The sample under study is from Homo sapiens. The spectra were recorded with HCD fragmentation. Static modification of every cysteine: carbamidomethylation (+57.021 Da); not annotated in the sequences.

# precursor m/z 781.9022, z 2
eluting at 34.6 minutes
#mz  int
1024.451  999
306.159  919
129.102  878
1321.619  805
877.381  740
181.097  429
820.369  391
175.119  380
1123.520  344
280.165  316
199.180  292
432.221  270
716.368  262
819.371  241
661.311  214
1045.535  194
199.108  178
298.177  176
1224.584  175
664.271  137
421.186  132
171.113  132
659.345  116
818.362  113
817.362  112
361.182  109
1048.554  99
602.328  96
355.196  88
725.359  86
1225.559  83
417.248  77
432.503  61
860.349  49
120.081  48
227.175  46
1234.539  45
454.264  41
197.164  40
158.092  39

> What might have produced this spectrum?
IKPTVFGGVQDDMR
Confidence: 99%

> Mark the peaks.
F immonium at 120.081, y1-NH3 at 158.092, internal PT-CO at 171.113, y1 at 175.119, internal PT-H2O at 181.097, internal PT at 199.108, internal PTV-H2O at 280.165, internal PTV at 298.177, y2 at 306.159, y3 at 421.186, y12++ at 661.311, y5 at 664.271, y13++ at 725.359, y8-NH3 at 860.349, y8 at 877.381, y9 at 1024.451, y10 at 1123.520, y12 at 1321.619

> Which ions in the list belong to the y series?
y1, y2, y3, y5, y8, y9, y10, y12 and y13.

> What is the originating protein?
Aldehyde dehydrogenase X, mitochondrial (ALDH1B1, P30837), residues 398 to 411.

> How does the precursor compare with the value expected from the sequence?
Theoretical m/z = 781.9034, thus error = -1.5 ppm.